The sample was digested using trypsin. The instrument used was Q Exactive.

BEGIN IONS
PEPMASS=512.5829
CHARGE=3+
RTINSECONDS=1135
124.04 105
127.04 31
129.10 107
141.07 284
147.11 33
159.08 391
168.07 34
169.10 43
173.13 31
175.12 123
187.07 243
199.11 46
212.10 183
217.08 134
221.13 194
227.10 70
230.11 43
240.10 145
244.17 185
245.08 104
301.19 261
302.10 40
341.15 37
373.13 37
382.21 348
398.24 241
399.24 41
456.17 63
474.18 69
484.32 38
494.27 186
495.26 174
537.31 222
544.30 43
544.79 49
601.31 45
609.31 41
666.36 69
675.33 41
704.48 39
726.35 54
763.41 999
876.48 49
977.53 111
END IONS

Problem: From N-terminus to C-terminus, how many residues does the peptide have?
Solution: Residues: 13.

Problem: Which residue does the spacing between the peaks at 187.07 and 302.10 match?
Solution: Difference 115.03, in line with aspartate (D) (residue mass 115.03).

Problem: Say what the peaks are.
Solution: 159.08 = a2 | 175.12 = y1 | 187.07 = b2 | 199.11 = int PE-28 | 212.10 = int QT-18 | 217.08 = int ED-28 | 227.10 = int PE | 230.11 = int QT | 245.08 = int ED | 302.10 = b3 | 382.21 = y6^2 | 474.18 = int DEQT | 537.31 = y4 | 544.30 = y9-18^2 | 544.79 = y9-17^2 | 609.31 = y10-17^2 | 666.36 = y5 | 675.33 = y11^2 | 763.41 = y6 | 876.48 = y7 | 977.53 = y8

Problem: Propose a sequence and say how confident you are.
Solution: GEDEQTIPEKYAR - 99%